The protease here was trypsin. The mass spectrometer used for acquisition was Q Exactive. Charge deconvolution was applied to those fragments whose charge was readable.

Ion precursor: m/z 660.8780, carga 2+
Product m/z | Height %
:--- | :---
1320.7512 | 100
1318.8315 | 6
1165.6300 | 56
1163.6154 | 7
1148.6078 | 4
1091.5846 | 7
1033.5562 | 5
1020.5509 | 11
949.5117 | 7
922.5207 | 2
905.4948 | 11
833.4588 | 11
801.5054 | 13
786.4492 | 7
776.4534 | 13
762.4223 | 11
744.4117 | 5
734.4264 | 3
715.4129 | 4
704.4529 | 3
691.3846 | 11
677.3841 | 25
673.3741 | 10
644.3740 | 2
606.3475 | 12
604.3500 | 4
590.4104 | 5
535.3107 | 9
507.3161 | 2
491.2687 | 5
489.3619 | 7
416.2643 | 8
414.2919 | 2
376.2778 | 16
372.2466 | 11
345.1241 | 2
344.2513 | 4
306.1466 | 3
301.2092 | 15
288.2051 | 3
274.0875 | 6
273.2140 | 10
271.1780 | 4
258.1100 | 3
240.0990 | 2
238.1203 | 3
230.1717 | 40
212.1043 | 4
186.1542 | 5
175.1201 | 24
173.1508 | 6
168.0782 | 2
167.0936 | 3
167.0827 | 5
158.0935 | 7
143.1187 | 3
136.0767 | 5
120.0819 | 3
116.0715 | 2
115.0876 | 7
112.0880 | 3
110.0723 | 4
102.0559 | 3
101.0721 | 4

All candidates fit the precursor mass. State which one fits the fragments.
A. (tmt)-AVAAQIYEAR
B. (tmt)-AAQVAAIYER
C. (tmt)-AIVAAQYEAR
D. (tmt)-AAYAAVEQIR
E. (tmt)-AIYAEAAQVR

D.

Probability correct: 0.99
Fragment assignments:
* 101.0721 = Q immonium
* 102.0559 = E immonium
* 112.0880 = R-NH3 immonium
* 136.0767 = Y immonium
* 158.0935 = y1-NH3
* 175.1201 = y1
* 230.1717 = tag ion
* 271.1780 = y2-NH3
* 273.2140 = a1
* 288.2051 = y2
* 301.2092 = b1
* 306.1466 = int AYA
* 344.2513 = a2
* 372.2466 = b2
* 416.2643 = y3
* 507.3161 = a3
* 535.3107 = b3
* 606.3475 = b4
* 644.3740 = y5
* 677.3841 = b5
* 715.4129 = y6
* 776.4534 = b6
* 786.4492 = y7
* 905.4948 = b7
* 949.5117 = y8
* 1020.5509 = y9
* 1033.5562 = b8
* 1320.7512 = p